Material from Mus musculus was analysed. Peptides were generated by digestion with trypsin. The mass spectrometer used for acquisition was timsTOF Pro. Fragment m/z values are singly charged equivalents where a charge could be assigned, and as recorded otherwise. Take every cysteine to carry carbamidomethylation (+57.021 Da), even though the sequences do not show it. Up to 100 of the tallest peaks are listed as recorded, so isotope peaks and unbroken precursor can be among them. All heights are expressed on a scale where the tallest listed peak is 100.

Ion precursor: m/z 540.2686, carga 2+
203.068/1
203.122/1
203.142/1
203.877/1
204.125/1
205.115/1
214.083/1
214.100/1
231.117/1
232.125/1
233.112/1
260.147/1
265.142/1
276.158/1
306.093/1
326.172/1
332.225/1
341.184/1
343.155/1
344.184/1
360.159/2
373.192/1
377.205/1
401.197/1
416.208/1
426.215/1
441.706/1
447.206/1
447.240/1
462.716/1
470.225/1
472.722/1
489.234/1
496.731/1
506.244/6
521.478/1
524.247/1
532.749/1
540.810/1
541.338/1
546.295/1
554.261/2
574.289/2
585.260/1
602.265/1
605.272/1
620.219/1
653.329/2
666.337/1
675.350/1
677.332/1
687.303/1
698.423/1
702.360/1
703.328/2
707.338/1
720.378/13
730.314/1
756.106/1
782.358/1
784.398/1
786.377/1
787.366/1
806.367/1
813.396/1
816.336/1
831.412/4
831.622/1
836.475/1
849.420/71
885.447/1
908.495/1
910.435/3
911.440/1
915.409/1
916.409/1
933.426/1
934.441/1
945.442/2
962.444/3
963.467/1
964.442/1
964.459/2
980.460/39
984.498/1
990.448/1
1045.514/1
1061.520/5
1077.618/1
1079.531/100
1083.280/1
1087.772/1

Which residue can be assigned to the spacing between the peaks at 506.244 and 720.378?
The observed gap, 214.134, agrees with the residue mass of lysine (K) with hydroxyisobutyrylation, 214.132.

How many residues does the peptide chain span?
It contains 8 residues.

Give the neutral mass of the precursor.
Computed: 1078.523 Da. Method: (m/z − 1.00728) × 2.

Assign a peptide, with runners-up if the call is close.
VMEK(hib)ETEK
Estimated confidence: probable, 90%
Next best: nothing close

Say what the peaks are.
ion	m/z
a2	203.12
b2	231.12
y2	276.16
int. EK(hib)-H2O	326.17
int. EK(hib)	344.18
b3	360.16
y3	377.21
y6-H2O^2+	416.21
y4	506.24
a4	546.30
b4	574.29
y5-H2O	702.36
b5	703.33
y5	720.38
b6-H2O	786.38
y6-H2O	831.41
y6	849.42
b7-H2O	915.41
b7	933.43
y7-H2O	962.44
y7	980.46
parent	1079.53

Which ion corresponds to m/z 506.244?
The peak at m/z 506.244 is the ion y4, which here means the last 4 residues (ETEK), charge 1+.

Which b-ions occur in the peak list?
b2, b3, b4, b5 and b7.